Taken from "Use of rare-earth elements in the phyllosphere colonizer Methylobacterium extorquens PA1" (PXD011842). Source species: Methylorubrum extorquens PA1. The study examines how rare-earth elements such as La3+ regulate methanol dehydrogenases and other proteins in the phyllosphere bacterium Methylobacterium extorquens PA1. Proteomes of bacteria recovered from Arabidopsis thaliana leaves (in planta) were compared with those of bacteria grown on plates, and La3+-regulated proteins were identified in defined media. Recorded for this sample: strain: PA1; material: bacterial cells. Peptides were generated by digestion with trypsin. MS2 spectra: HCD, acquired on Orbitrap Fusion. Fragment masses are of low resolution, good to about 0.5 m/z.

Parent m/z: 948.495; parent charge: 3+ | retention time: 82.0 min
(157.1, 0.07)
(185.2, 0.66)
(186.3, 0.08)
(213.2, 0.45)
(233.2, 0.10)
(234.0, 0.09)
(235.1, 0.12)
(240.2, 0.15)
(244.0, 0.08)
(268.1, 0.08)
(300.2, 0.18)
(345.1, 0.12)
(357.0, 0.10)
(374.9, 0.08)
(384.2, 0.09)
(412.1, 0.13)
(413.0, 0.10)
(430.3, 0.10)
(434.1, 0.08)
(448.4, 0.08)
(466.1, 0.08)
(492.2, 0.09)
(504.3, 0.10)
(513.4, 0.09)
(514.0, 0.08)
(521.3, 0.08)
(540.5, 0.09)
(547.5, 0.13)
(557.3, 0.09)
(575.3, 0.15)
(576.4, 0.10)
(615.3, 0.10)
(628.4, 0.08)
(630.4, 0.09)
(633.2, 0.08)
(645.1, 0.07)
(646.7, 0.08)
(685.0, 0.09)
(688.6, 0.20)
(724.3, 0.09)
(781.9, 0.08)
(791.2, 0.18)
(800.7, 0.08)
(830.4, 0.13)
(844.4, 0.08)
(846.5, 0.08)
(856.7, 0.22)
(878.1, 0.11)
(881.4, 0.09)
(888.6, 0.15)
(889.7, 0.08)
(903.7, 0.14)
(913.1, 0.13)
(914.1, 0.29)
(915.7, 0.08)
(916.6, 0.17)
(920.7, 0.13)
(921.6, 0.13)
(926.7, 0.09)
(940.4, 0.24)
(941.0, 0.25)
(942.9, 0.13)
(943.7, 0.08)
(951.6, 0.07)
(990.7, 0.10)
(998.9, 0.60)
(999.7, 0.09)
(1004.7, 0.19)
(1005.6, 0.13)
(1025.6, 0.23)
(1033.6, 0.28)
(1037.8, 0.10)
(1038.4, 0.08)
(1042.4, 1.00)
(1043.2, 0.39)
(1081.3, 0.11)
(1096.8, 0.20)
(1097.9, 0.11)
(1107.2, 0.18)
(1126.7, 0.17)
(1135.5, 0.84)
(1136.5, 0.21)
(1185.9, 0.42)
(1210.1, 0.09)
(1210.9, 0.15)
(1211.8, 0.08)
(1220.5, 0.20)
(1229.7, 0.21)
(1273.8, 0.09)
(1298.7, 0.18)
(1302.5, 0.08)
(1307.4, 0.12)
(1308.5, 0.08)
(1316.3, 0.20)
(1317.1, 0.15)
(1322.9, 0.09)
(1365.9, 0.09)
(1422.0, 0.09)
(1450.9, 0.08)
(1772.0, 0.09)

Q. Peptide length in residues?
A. 27 amino acid residues.

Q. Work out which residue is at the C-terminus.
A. Arginine, i.e. R.

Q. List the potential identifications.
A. LVSSSTGESVGQNFQLLAHTVLSQNAR
Certainty: near certain, 99%
Lower-ranked matches: none close

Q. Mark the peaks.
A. 157.1 = y1-H2O | 185.2 = a2 | 213.2 = b2 | 300.2 = b3 | 513.4 = y9^2 | 557.3 = b6-H2O or y5-H2O | 575.3 = y5 or b6 | 633.2 = y17^3 | 688.6 = y6 or b14-H2O^2 | 856.7 = y15^2 | 878.1 = y25^3 | 888.6 = y8 | 889.7 = y8 isotope | 920.7 = y16^2 | 942.9 = parent-H2O^3 | 998.9 = y18^2 | 1004.7 = b11 | 1005.6 = b11 isotope | 1025.6 = y9 | 1042.4 = y19^2 | 1096.8 = y10 | 1097.9 = y10 isotope | 1135.5 = y21^2 or b22^2 | 1185.9 = y22^2 | 1307.4 = y25-H2O^2 | 1316.3 = y25^2 | 1322.9 = y12 | 1365.9 = y26^2 | 1450.9 = y13

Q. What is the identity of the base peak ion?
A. Identity of m/z 1042.4: y19^2 - the last 19 residues (SVGQNFQLLAHTVLSQNAR), charge 2+.